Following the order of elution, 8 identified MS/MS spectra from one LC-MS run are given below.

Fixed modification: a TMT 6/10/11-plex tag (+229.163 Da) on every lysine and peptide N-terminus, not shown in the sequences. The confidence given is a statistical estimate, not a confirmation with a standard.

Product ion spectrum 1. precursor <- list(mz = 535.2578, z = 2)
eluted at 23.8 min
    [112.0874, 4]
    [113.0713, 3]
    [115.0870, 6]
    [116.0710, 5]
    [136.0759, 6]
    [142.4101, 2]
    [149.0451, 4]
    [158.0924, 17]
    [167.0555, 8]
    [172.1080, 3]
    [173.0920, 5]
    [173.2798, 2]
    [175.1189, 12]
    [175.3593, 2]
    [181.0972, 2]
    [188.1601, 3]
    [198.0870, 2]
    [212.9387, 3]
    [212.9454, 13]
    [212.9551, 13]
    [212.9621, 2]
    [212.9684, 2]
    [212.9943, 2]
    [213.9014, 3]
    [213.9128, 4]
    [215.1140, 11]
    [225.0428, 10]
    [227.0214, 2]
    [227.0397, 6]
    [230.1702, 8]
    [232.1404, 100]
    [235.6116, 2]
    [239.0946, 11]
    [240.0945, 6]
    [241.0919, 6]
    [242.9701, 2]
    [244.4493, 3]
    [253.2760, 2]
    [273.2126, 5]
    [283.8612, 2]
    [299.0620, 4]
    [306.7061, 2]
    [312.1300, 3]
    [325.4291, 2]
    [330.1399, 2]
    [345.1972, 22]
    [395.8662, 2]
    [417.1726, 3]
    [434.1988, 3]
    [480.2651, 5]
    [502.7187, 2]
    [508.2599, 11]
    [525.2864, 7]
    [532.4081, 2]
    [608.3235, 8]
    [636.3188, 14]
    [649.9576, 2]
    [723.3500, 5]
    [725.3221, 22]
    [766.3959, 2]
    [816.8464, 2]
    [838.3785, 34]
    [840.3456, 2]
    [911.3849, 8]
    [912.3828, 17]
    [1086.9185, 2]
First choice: DYQSDGR
Confidence in the match: very strong, 99%
Protein match: Myozenin 3 (MYOZ3, F7CA91)
Peaks accounted for:
ion	m/z
y2	232.1404
b5	838.3785
b1	345.1972
y6	725.3221
y1-NH3	158.0924
b3	636.3188
y1	175.1189
y2-NH3	215.1140
b2	508.2599
tag ion	230.1702
a3	608.3235
imm(Y)	136.0759
b4	723.3500
a2	480.2651
imm(R-NH3)	112.0874
y4	434.1988
y4-NH3	417.1726
y3-NH3	330.1399

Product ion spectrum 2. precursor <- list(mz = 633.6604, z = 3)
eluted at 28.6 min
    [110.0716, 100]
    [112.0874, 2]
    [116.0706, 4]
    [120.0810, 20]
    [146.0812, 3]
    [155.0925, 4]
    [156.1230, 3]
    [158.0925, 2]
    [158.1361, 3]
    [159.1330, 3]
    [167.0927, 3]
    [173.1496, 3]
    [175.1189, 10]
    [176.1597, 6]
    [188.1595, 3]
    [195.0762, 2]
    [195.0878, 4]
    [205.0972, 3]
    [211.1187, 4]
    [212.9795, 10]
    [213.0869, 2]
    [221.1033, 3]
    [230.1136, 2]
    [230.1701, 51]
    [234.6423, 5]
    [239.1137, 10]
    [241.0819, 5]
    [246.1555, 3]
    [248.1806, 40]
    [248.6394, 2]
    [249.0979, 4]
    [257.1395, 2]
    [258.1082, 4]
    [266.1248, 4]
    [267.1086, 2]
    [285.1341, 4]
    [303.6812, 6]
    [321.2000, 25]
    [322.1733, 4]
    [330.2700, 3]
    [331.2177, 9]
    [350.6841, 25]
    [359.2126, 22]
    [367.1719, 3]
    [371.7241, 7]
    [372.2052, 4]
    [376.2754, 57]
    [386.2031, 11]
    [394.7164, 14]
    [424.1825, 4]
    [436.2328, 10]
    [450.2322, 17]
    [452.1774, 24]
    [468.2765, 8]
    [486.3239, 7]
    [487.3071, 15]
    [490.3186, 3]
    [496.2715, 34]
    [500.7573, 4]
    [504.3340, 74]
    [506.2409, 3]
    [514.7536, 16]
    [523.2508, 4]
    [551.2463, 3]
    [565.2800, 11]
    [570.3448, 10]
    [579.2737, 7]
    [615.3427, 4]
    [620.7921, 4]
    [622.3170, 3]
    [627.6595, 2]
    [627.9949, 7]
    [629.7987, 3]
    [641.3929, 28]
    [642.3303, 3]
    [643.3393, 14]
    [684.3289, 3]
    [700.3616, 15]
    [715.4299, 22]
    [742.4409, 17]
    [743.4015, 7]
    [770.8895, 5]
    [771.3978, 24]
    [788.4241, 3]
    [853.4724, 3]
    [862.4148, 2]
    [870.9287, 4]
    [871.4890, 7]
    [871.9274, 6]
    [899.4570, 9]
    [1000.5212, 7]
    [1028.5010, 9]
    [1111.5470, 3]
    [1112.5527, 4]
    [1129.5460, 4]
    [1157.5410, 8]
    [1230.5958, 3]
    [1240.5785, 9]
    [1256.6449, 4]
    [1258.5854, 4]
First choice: EHFGAQEETHQK
Confidence in the match: very strong, 99%
Peaks accounted for:
ion	m/z
imm(H)	110.0716
y2	504.3340
y1	376.2754
tag ion	230.1701
b2	496.2715
y3	641.3929
b4++	350.6841
y3++	321.2000
b5	771.3978
b1	359.2126
imm(F)	120.0810
y4	742.4409
b6++	450.2322
b7++	514.7536
y2-NH3	487.3071
b4	700.3616
b3	643.3393
b5++	386.2031
TH internal	239.1137
a1	331.2177
b6	899.4570
b7	1028.5010
b9-H2O	1240.5785
a2	468.2765
b8	1157.5410
y6	1000.5212
b8++	579.2737
a5	743.4015
y5	871.4890
y2-H2O	486.3239
y4++	371.7241
y11++	770.8895
y9	1256.6449
b9	1258.5854
QE internal	258.1082
b3++	322.1733
a8	1129.5460
HQ internal	266.1248
b9-H2O++	620.7921
a3	615.3427
TH-CO internal	211.1187
HF internal	285.1341
TH-H2O internal	221.1033
b7-NH3++	506.2409
b9++	629.7987
y5-H2O	853.4724
THQ internal	367.1719
a9	1230.5958
FG internal	205.0972
p-H2O+++	627.6595
HF-CO internal	257.1395
b2++	248.6394
QE-CO internal	230.1136

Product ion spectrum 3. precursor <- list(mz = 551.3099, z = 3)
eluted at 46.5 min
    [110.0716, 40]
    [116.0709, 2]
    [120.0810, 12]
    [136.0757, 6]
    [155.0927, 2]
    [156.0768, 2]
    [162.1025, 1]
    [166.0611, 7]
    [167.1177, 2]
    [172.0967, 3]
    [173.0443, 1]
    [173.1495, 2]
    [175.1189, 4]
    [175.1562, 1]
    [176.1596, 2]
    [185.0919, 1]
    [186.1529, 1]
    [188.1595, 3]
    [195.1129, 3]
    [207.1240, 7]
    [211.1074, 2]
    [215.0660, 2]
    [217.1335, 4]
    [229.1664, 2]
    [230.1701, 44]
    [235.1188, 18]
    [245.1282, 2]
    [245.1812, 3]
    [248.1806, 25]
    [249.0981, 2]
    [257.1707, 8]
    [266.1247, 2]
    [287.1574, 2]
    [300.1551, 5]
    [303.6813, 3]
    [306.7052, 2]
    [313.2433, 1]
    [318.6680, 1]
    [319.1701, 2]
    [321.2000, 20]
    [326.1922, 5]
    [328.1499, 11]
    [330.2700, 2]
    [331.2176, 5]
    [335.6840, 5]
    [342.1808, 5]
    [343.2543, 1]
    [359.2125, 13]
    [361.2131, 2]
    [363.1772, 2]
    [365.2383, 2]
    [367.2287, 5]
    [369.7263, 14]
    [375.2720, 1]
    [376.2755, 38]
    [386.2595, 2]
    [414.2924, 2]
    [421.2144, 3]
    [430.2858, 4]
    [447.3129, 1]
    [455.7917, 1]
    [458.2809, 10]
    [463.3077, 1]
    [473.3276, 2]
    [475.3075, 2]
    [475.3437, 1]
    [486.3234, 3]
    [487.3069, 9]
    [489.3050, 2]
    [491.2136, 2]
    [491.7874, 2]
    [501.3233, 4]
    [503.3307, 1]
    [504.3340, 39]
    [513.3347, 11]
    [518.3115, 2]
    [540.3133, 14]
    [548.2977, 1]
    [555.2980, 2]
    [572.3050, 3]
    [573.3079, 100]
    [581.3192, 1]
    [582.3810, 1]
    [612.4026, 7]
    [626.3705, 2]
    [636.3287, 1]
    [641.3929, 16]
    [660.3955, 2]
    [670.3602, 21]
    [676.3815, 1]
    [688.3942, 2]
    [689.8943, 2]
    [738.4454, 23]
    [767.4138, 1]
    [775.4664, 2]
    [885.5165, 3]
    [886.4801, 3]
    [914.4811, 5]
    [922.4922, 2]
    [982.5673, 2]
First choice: EVDPPFPHQK
Confidence in the match: very strong, 99%
Protein match: Extracellular matrix protein 1 (ECM1, F6QYS3)
Peaks accounted for:
ion	m/z
b3	573.3079
tag ion	230.1701
imm(H)	110.0716
y2	504.3340
y1	376.2755
y4	738.4454
b4	670.3602
y3++	321.2000
PH internal	235.1188
y3	641.3929
y7++	540.3133
y4++	369.7263
b1	359.2125
imm(F)	120.0810
b2	458.2809
y2-NH3	487.3069
PH-CO internal	207.1240
a1	331.2176
b6	914.4811
PPF internal	342.1808
a2	430.2858
PF-CO internal	217.1335
PP internal	195.1129
a6	886.4801
y2-H2O	486.3234
y5	885.5165
PHQ internal	363.1772
HQ internal	266.1247
b3-H2O	555.2980
PF internal	245.1282
y6++	491.7874
PP-CO internal	167.1177
y6	982.5673
y4-NH3++	361.2131
b5	767.4138

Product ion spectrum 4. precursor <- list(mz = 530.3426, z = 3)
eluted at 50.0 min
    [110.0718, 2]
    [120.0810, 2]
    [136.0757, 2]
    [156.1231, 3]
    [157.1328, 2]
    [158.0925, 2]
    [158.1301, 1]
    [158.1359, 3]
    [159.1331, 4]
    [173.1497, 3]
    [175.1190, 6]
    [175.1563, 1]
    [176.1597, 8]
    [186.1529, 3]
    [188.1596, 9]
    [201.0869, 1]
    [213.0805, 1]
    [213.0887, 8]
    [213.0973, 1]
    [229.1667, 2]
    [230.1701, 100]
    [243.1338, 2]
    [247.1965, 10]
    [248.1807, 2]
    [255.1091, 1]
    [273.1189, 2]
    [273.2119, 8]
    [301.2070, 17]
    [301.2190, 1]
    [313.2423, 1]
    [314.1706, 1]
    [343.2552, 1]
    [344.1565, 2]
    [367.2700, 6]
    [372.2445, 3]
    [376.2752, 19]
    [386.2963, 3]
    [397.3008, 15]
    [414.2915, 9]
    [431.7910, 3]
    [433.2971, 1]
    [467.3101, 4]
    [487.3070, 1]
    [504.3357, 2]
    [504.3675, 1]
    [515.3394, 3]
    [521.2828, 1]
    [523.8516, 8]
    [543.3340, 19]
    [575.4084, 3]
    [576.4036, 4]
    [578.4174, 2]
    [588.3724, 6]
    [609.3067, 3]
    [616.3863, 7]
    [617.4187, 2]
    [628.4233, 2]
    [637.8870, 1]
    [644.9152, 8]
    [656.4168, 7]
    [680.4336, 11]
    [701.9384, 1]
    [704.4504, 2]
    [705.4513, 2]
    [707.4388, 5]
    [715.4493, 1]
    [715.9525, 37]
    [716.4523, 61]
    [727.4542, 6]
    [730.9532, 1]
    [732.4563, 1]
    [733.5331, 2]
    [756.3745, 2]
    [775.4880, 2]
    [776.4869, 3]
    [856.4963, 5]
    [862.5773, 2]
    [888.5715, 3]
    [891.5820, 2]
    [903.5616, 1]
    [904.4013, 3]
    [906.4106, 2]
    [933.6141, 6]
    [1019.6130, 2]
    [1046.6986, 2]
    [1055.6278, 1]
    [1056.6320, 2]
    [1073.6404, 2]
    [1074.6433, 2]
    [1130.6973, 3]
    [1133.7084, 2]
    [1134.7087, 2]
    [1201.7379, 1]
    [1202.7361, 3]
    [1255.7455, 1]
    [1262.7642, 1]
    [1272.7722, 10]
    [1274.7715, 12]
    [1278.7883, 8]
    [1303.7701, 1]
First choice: ALEIAEKK
Confidence in the match: very strong, 99%
Protein match: Glycogen debranching enzyme (AGL, A8BQB4)
Peaks accounted for:
ion	m/z
tag ion	230.1701
b3	543.3340
y1	376.2752
b1	301.2070
b2	414.2915
y7++	644.9152
y5++	523.8516
a1	273.2119
b4	656.4168
y6++	588.3724
b5	727.4542
y4	933.6141
y2++	367.2700
b6	856.4963
y4++	467.3101
a2	386.2963
y3++	431.7910
a3	515.3394
y3	862.5773
y5	1046.6986
y2	733.5331
a4	628.4233
EIA internal	314.1706

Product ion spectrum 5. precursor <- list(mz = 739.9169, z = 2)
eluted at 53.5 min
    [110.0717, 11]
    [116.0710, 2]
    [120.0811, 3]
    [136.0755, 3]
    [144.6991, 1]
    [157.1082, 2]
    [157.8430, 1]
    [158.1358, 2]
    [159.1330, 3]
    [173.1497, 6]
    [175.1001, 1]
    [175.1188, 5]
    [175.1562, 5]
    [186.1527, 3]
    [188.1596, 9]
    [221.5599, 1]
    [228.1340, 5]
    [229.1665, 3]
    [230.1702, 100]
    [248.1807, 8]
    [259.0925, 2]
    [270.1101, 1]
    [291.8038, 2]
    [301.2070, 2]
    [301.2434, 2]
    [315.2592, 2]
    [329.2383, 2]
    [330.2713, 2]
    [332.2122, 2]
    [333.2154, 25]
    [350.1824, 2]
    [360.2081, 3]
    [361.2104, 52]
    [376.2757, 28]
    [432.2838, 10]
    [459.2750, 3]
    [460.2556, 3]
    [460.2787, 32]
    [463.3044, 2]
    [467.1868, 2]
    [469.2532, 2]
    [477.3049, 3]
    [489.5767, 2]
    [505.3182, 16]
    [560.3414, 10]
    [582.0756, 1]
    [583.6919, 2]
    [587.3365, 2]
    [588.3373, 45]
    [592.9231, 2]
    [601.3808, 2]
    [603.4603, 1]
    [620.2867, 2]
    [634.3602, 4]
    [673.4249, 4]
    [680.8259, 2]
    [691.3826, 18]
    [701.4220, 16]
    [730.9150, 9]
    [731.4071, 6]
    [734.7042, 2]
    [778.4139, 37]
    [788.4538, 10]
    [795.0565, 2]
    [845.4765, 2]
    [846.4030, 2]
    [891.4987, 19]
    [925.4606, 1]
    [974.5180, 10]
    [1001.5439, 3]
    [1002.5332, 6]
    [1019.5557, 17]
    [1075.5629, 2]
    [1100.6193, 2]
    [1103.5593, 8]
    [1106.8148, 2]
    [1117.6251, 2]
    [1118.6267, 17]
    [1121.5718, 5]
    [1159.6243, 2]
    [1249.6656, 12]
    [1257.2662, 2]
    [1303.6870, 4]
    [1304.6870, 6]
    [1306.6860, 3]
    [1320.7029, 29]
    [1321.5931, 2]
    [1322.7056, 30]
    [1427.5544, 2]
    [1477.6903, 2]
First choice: MVQLSGEEK
Confidence in the match: very strong, 99%
Peaks accounted for:
ion	m/z
tag ion	230.1702
b1	361.2104
b3	588.3373
y5	778.4139
b2	460.2787
y1	376.2757
a1	333.2154
y6	891.4987
y4	691.3826
y7	1019.5557
y8	1118.6267
b4	701.4220
y2	505.3182
b7	974.5180
a2	432.2838
b5	788.4538
a3	560.3414
p-H2O++	730.9150
b8	1103.5593
y7-NH3	1002.5332
p-NH3++	731.4071
VQ internal	228.1340
a4	673.4249
y3	634.3602
y7-H2O	1001.5439
a8	1075.5629
b6	845.4765
y8-H2O	1100.6193
EE internal	259.0925

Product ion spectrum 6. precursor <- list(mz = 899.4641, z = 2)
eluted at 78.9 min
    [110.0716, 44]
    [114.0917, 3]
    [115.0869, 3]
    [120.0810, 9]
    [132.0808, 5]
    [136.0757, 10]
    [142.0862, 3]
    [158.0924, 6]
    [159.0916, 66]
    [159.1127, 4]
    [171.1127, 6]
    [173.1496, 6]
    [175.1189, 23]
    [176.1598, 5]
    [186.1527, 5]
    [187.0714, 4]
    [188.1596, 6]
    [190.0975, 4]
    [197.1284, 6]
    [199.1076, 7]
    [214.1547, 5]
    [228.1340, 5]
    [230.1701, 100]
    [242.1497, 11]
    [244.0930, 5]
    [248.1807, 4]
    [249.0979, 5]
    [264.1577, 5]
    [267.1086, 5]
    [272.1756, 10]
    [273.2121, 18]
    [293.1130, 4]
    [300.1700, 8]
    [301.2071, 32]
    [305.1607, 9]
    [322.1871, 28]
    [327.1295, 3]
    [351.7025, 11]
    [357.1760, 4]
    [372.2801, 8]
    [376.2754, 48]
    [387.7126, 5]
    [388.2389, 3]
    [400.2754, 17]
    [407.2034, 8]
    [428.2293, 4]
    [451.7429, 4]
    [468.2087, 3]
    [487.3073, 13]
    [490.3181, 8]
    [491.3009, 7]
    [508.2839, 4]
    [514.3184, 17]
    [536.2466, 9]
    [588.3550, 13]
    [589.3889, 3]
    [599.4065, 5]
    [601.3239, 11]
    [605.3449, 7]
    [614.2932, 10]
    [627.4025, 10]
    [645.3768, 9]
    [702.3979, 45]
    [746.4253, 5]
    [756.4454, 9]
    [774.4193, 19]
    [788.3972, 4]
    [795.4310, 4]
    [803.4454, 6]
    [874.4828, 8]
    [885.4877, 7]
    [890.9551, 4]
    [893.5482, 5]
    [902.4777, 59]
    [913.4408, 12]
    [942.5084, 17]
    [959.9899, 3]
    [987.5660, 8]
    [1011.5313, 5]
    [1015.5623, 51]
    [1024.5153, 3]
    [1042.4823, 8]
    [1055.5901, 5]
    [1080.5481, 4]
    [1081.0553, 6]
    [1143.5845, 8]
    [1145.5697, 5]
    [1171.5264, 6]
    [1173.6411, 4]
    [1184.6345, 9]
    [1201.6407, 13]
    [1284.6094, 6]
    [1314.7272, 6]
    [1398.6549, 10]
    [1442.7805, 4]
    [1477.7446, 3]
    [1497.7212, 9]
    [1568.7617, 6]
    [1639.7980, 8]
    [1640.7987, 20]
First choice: AVNLEEGIEYEFR
Confidence in the match: very strong, 99%
Protein match: Titin (TTN, A0A5F5PKC5)
Peaks accounted for:
ion	m/z
tag ion	230.1701
b1	301.2071
y2	322.1871
y1	175.1189
a1	273.2121
b2	400.2754
b3	514.3184
b7	942.5084
y7	913.4408
y4	614.2932
b4	627.4025
imm(Y)	136.0757
y11	1398.6549
b9	1184.6345
b5	756.4454
imm(F)	120.0810
y12	1497.7212
y2-NH3	305.1607
a2	372.2801
y8	1042.4823
b6	885.4877
y1-NH3	158.0924
y9	1171.5264
y10	1284.6094
b8	1055.5901
a4	599.4065
p-NH3++	890.9551
NLE internal	357.1760
Further peaks fit a co-eluting peptide: TGVTGEQIWLQINEPTPNDK/3 at m/z 900.15, with y1 376.2754, b2 388.2389, b3 487.3073, y2 491.3009, b4 588.3550, y3 605.3449, b5 645.3768, y4 702.3979, b6 774.4193, y5 803.4454, b7 902.4777, b8 1015.5623, y8 1143.5845, b9 1201.6407, b10 1314.7272, b11 1442.7805

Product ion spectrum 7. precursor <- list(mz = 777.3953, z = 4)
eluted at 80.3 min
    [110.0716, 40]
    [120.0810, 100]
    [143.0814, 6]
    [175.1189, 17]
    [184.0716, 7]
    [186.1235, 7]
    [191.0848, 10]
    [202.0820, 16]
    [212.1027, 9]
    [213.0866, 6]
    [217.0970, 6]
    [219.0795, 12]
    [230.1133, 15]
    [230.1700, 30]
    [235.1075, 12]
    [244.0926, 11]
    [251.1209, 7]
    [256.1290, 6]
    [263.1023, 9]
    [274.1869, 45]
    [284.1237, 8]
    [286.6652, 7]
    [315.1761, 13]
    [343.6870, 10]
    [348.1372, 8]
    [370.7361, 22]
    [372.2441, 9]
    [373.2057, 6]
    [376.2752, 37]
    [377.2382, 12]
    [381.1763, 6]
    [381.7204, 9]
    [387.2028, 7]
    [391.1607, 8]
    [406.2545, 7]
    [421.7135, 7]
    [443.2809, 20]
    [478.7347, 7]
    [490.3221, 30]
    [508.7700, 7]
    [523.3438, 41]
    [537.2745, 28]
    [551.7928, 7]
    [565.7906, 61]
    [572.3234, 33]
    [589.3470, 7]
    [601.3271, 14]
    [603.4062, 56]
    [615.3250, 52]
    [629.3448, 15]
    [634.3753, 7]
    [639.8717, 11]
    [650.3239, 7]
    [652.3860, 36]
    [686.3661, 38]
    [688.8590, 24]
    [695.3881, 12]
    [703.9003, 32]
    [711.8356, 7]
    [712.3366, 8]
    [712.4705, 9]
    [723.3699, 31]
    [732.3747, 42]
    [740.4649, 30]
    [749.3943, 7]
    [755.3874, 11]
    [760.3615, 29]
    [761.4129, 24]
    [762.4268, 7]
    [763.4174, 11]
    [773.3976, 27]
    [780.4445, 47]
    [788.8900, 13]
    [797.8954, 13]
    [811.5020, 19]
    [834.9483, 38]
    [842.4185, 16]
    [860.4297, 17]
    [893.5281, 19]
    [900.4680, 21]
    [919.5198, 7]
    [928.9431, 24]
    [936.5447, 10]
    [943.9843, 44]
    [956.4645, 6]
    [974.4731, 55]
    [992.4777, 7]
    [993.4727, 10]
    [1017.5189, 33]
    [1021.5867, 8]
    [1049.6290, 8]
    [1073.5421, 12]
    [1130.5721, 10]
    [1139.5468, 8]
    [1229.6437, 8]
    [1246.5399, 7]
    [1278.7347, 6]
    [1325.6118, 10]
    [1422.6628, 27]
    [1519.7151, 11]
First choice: RAAAEGGSSNVFSMFDQTQIQEFK
Confidence in the match: very strong, 99%
Protein match: Myosin light chain 11 (MYL11, A0A9L0RRT1)
Peaks accounted for:
ion	m/z
imm(F)	120.0810
b10++	565.7906
b11++	615.3250
y4	780.4445
b13++	732.3747
y2	523.3438
y1	376.2752
y3	652.3860
b13-H2O++	723.3699
tag ion	230.1700
b16++	928.9431
b12++	688.8590
y5	893.5281
GGS internal	202.0820
b14-H2O++	788.8900
b14++	797.8954
EGG internal	244.0926
y4-NH3	763.4174
b10	1130.5721
y4-H2O++	381.7204
FDQ internal	391.1607
b11	1229.6437
y6	1021.5867
GGS-H2O internal	184.0716
b9++	508.7700
y4-H2O	762.4268
y3-H2O	634.3753

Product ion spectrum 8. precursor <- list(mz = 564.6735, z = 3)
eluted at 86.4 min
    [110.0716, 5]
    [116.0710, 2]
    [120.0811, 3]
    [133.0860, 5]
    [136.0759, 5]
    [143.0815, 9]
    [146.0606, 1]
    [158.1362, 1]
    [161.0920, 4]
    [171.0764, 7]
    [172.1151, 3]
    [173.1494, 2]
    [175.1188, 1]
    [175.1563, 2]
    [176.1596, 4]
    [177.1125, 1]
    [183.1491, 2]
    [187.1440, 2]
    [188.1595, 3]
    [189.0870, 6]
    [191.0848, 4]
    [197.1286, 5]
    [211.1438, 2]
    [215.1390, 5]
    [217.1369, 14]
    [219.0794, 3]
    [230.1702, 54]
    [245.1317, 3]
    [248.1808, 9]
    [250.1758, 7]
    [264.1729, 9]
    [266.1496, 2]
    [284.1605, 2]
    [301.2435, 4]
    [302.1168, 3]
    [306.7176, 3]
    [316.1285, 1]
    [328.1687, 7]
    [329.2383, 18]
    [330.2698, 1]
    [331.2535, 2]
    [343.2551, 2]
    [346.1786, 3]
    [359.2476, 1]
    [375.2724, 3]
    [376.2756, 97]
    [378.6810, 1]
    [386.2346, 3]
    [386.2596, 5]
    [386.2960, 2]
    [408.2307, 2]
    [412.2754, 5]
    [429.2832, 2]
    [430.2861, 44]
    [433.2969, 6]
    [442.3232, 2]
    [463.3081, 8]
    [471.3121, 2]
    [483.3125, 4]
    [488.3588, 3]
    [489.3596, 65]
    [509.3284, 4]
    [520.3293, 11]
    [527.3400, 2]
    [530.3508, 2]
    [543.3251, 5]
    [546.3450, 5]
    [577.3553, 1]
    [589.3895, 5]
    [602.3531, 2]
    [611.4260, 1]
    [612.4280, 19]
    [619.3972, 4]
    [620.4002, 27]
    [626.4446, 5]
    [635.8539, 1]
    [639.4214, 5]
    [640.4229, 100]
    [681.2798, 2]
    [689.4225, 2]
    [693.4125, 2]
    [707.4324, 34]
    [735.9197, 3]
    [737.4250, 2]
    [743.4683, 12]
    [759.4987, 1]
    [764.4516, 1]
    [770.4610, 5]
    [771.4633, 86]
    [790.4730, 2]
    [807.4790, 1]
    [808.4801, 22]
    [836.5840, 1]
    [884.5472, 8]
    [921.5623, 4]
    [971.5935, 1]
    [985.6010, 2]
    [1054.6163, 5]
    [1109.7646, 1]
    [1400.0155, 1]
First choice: VTPIMITSMLK
Confidence in the match: very strong, 99%
Protein match: Titin (TTN, A0A5F5PKC5)
Peaks accounted for:
ion	m/z
b4	640.4229
y1	376.2756
b5	771.4633
y2	489.3596
tag ion	230.1702
b2	430.2861
y4	707.4324
y3	620.4002
y5	808.4801
a4	612.4280
b1	329.2383
IM-CO internal	217.1369
a5	743.4683
b6	884.5472
MIT-H2O internal	328.1687
TS-H2O internal	171.0764
TS internal	189.0870
IT internal	215.1390
b8-H2O	1054.6163
b2-H2O	412.2754
IT-H2O internal	197.1286
TS-CO internal	161.0920
b3-H2O	509.3284
a1	301.2435
SM-CO internal	191.0848
y6	921.5623
IM internal	245.1317
MIT internal	346.1786
SM internal	219.0794
y4-H2O	689.4225
b3	527.3400
y5-H2O	790.4730
IT-CO internal	187.1440
PI-CO internal	183.1491
PI internal	211.1438
b7	985.6010
y1-NH3	359.2476

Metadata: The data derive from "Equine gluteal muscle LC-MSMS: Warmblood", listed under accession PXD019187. The sample under study is from Equus caballus. The study asks which molecular changes drive myofibrillar myopathy (MFM) in Warmblood horses. Gluteus medius biopsies from 5 MFM and 4 control Warmblood horses were profiled by TMT10 quantitative proteomics alongside a separate mRNA-seq dataset. Recorded for this sample: strain: Warmblood; material: gluteus medius muscle; mixed groups: myofibrillar myopathy and control horses in one TMT10 set; extract: RIPA buffer protein extract, tryptic peptides. The enzyme used for digestion was trypsin. MS/MS acquired on Q Exactive HF.